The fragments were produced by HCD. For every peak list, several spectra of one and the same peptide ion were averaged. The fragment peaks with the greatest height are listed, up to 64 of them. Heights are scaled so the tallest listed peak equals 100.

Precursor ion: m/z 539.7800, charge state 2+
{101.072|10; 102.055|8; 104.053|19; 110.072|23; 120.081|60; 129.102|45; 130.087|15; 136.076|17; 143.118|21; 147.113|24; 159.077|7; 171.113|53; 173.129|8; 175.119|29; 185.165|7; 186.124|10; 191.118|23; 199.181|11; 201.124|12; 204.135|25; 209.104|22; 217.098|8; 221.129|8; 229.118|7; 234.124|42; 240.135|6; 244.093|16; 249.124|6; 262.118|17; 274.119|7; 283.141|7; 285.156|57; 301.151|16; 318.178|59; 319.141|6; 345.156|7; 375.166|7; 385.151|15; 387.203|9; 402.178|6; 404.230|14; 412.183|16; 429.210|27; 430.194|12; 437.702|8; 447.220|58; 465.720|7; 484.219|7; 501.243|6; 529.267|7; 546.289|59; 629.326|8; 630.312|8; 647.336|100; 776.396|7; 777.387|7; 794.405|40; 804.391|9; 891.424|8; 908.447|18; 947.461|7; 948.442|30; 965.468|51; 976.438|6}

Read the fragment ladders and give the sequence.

Taking the precursor at m/z 539.7800 with its charge of 2+, we get a neutral mass of 1077.545 Da.

Series: y; read from: C-terminus; start: water plus a proton (19.018):
y1 147.113: +128.095 = K
y2 204.135: +57.022 = G
y3 318.178: +114.043 = N
y4 447.220: +129.042 = E
y5 546.289: +99.069 = V
y6 647.336: +101.047 = T
y7 794.405: +147.069 = F
y8 908.447: +114.042 = N
y9 965.468: +57.021 = G
The whole peptide (MH+) lies 113.08 above the last y ion, matching L/I

b series read N-terminus first; origin at a proton (1.007):
b2 171.113: +170.106 = tentatively A + V, or G + L/I, order unknown
b3 285.156: +114.043 = N

LGNFTVENGK is the matched peptide, and its calculated mass is 1077.545 Da. Caveat: nothing in these steps tells L from I.

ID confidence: firm
Explained peaks: y1 (147.113), y2 (204.135), y3 (318.178), y4 (447.220), y5 (546.289), y6 (647.336), y7 (794.405), y8 (908.447), y9 (965.468), b2 (171.113), b3 (285.156), y1-H2O (129.102), y1-NH3 (130.087), y2-H2O (186.124), y3-NH3 (301.151), y4-H2O (429.210), y4-NH3 (430.194), y5-NH3 (529.267), y6-H2O (629.326), y6-NH3 (630.312), y7-H2O (776.396), y8-NH3 (891.424), y9-H2O (947.461), y9-NH3 (948.442), a2 (143.118), int TV-CO (173.129), int TV (201.124), int FT-CO (221.129), int VE (229.118), int NF-CO (234.124), int EN (244.093), int FT (249.124), int NF (262.118), int GNF (319.141), immonium E (102.055), immonium F (120.081), y7-H2O iso1 (777.387)